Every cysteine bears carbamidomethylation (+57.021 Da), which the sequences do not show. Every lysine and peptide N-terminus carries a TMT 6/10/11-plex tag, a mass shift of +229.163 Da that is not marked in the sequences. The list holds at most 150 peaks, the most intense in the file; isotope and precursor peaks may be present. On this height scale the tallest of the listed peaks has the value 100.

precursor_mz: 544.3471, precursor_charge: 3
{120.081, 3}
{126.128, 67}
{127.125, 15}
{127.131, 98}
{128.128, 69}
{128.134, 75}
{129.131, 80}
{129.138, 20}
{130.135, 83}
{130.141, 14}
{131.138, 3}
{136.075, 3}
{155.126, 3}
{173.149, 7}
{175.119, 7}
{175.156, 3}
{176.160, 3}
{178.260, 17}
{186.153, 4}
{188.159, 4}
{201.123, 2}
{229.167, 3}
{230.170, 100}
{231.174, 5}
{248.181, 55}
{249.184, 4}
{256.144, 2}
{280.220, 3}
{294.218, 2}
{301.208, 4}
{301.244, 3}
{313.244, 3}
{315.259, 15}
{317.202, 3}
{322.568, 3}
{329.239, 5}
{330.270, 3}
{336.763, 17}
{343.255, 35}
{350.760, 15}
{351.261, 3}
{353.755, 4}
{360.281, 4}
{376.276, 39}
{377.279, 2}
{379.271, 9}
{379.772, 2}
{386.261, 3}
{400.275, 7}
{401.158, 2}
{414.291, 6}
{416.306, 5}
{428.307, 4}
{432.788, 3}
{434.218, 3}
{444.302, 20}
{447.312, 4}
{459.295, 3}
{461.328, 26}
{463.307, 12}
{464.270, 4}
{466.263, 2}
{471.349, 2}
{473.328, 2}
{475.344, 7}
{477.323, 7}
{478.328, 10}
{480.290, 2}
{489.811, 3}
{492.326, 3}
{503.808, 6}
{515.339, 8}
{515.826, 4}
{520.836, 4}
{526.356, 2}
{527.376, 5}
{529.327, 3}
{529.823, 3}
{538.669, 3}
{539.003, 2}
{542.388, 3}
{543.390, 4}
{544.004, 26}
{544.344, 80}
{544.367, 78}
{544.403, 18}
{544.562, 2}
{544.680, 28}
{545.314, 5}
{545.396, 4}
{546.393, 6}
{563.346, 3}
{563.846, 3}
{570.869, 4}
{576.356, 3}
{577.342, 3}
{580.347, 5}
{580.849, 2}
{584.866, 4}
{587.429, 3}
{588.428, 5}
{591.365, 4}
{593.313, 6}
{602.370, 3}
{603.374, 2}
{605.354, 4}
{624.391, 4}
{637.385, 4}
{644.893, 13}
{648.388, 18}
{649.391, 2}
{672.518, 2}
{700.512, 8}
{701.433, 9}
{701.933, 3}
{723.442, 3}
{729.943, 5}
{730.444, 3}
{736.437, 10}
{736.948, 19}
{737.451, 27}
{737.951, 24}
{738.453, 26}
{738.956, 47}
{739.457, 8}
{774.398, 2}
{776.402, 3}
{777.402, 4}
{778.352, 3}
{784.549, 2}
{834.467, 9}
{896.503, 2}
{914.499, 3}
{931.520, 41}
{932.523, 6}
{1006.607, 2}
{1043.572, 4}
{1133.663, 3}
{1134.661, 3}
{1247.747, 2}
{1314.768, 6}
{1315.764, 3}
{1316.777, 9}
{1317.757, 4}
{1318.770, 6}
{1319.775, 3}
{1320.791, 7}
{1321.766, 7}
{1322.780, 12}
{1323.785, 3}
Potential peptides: {"LKPWGQSK": "99%"}
Molecular formula: C68[13C]12H130N15[15N]3O17
Theoretical neutral mass: 1630.0175 Da
Bonds covered: 7 of 7
Taxon: Cricetulus griseus
Measured neutral mass: 1630.019 Da
Residues whose order the peaks leave open: none
Assigned peaks: reporter ion 126.128; reporter ion 127.125; reporter ion 127.131; reporter ion 128.128; reporter ion 128.134; reporter ion 129.131; reporter ion 129.138; reporter ion 130.135; reporter ion 130.141; reporter ion 131.138; intact tag 230.170; intact tag iso1 231.174; a1 315.259; b1 343.255; b2++ 350.760; b2++ iso1 351.261; y1 376.276; y1 iso1 377.279; y2 463.307; y6++ 466.263; b4++ 492.326; b5++ 520.836; parent-NH3+++ 538.669; parent-NH3+++ iso1 539.003; parent+++ 544.344; b6-NH3++ 576.356; b6++ 584.866; y3 591.365; y7++ 644.893; y4 648.388; y4 iso1 649.391; a2 672.518; b2 700.512; y5 834.467; y6-NH3 914.499; y6 931.520; y6 iso1 932.523

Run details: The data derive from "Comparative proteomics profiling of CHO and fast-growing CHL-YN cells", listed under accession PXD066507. Sample organism: Cricetulus griseus. The proteins underwent trypsin digestion. Measured on Orbitrap Fusion Lumos (HCD).